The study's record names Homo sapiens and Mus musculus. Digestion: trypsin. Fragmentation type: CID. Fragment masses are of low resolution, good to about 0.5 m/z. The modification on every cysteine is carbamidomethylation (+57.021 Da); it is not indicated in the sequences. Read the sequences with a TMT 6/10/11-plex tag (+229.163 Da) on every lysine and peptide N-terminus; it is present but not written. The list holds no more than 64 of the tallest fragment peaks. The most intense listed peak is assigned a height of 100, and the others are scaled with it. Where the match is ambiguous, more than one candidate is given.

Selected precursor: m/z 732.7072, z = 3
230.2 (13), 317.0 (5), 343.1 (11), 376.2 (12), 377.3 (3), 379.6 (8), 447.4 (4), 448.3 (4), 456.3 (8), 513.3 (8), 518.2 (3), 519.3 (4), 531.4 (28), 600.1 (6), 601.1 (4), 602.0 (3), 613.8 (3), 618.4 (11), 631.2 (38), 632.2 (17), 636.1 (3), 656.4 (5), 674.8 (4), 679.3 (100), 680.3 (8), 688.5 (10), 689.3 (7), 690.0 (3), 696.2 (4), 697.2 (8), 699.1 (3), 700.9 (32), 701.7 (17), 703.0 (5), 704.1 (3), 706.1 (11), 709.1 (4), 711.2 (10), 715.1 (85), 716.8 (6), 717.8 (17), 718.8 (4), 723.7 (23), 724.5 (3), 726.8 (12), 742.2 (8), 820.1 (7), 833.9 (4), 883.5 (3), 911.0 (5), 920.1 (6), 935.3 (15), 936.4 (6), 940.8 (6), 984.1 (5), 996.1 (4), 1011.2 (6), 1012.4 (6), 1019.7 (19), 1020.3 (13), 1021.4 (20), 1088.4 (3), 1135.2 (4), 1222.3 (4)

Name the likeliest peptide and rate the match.
SLTSSDDAESSEPERK
Est. probability: 99%

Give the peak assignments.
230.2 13 unassigned
317.0 5 unassigned
343.1 11 unassigned
376.2 12 y1
377.3 3 y1+i
379.6 8 unassigned
447.4 4 unassigned
448.3 4 unassigned
456.3 8 unassigned
513.3 8 b3-H2O
518.2 3 unassigned
519.3 4 unassigned
531.4 28 b3
600.1 6 unassigned
601.1 4 unassigned
602.0 3 unassigned
613.8 3 unassigned
618.4 11 b4
631.2 38 y9^2
632.2 17 unassigned
636.1 3 unassigned
656.4 5 unassigned
674.8 4 unassigned
679.3 100 unassigned
680.3 8 unassigned
688.5 10 unassigned
689.3 7 unassigned
690.0 3 unassigned
696.2 4 unassigned
697.2 8 unassigned
699.1 3 unassigned
700.9 32 unassigned
701.7 17 unassigned
703.0 5 unassigned
704.1 3 unassigned
706.1 11 unassigned
709.1 4 unassigned
711.2 10 b12-H2O^2
715.1 85 unassigned
716.8 6 unassigned
717.8 17 unassigned
718.8 4 unassigned
723.7 23 unassigned
724.5 3 unassigned
726.8 12 prec-H2O^3
742.2 8 unassigned
820.1 7 unassigned
833.9 4 unassigned
883.5 3 unassigned
911.0 5 b15^2
920.1 6 unassigned
935.3 15 b7
936.4 6 b7+i
940.8 6 y15^2
984.1 5 unassigned
996.1 4 unassigned
1011.2 6 unassigned
1012.4 6 unassigned
1019.7 19 unassigned
1020.3 13 unassigned
1021.4 20 unassigned
1088.4 3 unassigned
1135.2 4 unassigned
1222.3 4 unassigned

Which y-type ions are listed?
y1, y9 and y15.